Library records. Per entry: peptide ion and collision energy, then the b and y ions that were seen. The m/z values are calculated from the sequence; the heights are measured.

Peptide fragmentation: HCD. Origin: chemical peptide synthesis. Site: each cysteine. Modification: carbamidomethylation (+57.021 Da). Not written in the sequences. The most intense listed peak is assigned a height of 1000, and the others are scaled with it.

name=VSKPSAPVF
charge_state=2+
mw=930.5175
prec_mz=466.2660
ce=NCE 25
Product m/z	Int.	label
166.086	850	y1
187.108	70	b2
265.155	50	y2
315.203	20	b3
334.192	1000	b7 2+
362.207	140	y3
383.727	120	b8 2+
433.245	10	y4
570.325	310	b6
617.329	80	y6
667.377	100	b7
745.424	130	y7
766.446	690	b8
832.456	240	y8
//

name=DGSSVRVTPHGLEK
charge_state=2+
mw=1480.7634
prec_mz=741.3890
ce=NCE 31
Product m/z	Int.	label
147.113	100	y1
276.155	200	y2
389.239	100	y3
446.261	400	y4
518.762	200	b10 2+
547.273	800	b11 2+
603.815	300	b12 2+
668.336	1000	b13 2+
680.373	200	y6
683.875	900	y13 2+
802.405	500	b8
1036.517	400	b10
1206.623	200	b12
//

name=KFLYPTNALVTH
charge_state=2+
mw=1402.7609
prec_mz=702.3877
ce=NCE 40
Product m/z	Int.	label
156.077	1000	y1
257.124	520	y2
276.171	100	b2
356.193	240	y3
389.255	110	b3
426.732	30	y8 2+
469.277	250	y4
540.314	50	y5
552.318	120	b4
654.357	50	y6
755.405	30	y7
852.457	130	y8
864.461	30	b7
935.499	50	b8
1015.521	30	y9
1048.583	30	b9
1128.605	20	y10
//

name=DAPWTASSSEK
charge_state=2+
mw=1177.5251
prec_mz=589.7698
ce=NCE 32
Product m/z	Int.	label
147.113	50	y1
187.071	80	b2
276.155	30	y2
363.187	50	y3
448.211	20	y8 2+
450.219	60	y4
496.738	1000	y9 2+
537.251	140	y5
608.289	260	y6
709.336	940	y7
895.416	490	y8
992.468	210	y9
//

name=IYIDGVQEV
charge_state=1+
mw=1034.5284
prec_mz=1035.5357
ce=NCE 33
Product m/z	Int.	label
118.086	250	y1
247.129	30	y2
277.155	1000	b2
375.187	190	y3
390.239	70	b3
474.256	20	y4
505.266	90	b4
562.287	150	b5
646.304	20	y6
661.356	80	b6
759.388	30	y7
789.414	40	b7
918.457	20	b8
//